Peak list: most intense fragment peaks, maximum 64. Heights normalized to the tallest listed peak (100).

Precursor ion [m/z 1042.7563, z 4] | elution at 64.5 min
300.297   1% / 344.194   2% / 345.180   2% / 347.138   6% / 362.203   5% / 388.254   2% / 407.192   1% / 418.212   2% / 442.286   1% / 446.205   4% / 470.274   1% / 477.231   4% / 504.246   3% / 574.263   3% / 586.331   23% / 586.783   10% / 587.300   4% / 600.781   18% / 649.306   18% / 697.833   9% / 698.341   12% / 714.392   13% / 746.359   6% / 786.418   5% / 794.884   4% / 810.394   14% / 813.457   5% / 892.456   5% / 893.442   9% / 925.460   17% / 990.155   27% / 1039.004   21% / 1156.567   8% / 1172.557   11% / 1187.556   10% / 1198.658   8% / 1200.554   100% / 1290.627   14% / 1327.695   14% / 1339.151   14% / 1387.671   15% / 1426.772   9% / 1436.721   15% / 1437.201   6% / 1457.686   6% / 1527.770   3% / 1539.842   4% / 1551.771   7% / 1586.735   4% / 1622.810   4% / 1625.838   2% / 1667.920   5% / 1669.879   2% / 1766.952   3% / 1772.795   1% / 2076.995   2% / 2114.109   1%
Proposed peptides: {"GPSRYGPQYGHPPPPPPPPDYGPHADSPVLMVYGLDQSK": "fairly confident, 90%"}
Mods: none | Formula: C191H275N49O55S | Monoisotopic mass: 4166.9949 Da | Precursor error: +0.3 ppm | Cleavages seen: 12 of 38 | Source protein: Heterogeneous nuclear ribonucleoprotein L (Hnrnpl, Q8R081) | Protein positions: 352-390 | Taxon: Mus musculus
Fragment ions: 1200.554 -> b11; 990.155 -> y28+++; 1039.004 -> y19++; 600.781 -> b11++; 649.306 -> b12++; 925.460 -> y26+++; 1387.671 -> y26++; 1290.627 -> y24++; 810.394 -> y7; 1339.151 -> y25++; 698.341 -> b13++ 13C; 1172.557 -> a11; 697.833 -> b13++; 1551.771 -> y14; 746.359 -> b14++; 362.203 -> y3; 1622.810 -> y15; 794.884 -> b15++; 477.231 -> y4; 587.300 -> y16+++; 446.205 -> YGPQ internal; 504.246 -> PPPPD internal; 2076.995 -> y19; 345.180 -> y3-NH3; 344.194 -> y3-H2O; 407.192 -> PPPD internal

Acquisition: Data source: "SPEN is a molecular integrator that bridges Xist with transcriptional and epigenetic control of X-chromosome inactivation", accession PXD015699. The biological material was derived from Mus musculus. Sample details: material: nuclear extract; extract: GFP-trap immunoprecipitate. Proteolytic enzyme: trypsin. Run on Q Exactive HF-X, fragmented with HCD.